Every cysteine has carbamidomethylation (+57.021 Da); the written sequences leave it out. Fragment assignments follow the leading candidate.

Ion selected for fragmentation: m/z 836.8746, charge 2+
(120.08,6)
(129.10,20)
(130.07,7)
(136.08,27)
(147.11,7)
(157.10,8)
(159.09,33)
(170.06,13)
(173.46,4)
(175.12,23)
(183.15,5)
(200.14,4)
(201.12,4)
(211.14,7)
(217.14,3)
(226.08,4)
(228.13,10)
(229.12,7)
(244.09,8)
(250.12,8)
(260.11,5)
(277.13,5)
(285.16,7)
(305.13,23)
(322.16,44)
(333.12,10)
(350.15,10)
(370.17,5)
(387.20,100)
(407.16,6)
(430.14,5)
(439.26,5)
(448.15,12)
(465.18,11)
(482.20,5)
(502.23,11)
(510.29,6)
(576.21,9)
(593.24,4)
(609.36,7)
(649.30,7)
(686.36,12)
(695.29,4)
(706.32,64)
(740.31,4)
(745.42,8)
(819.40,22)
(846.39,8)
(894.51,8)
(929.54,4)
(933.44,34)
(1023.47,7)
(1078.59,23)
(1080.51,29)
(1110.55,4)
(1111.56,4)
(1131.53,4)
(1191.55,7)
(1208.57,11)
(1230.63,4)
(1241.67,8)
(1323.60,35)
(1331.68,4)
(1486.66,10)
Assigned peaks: immonium F 120.08; immonium Y 136.08; immonium W 159.09; y(1) 175.12; internal NI-CO 200.14; internal NI 228.13; internal DQ 244.09; internal NIG 285.16; a(2) 322.16; b(2) 350.15; y(3)-NH3 370.17; y(3) 387.20; internal YDQ 407.16; b(3) 465.18; y(4) 502.23; b(4)-NH3 576.21; b(4) 593.24; y(5) 649.30; y(6) 706.32; b(5) 740.31; y(7) 819.40; y(8) 933.44; y(9) 1080.51; y(10)-NH3 1191.55; y(10) 1208.57; y(11) 1323.60; y(12) 1486.66
ID: WYDQFNIGFDPDR
Reliability: almost certain, 99%
Runners-up: none
Chemical formula: C78H101N19O23
Calculated mass: 1671.7318 Da
Precursor error: +1.7 ppm
Intensity explained: 66%
Neutral mass: 1671.735 Da

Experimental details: The study's record names Sulfurospirillum multivorans and Sulfurospirillum cavolei NBRC 109482. Sample details: material: cells; extract: crude extract, short SDS gel cleanup. The proteins were cleaved with trypsin. The instrument was Orbitrap Fusion, and the fragmentation method was HCD.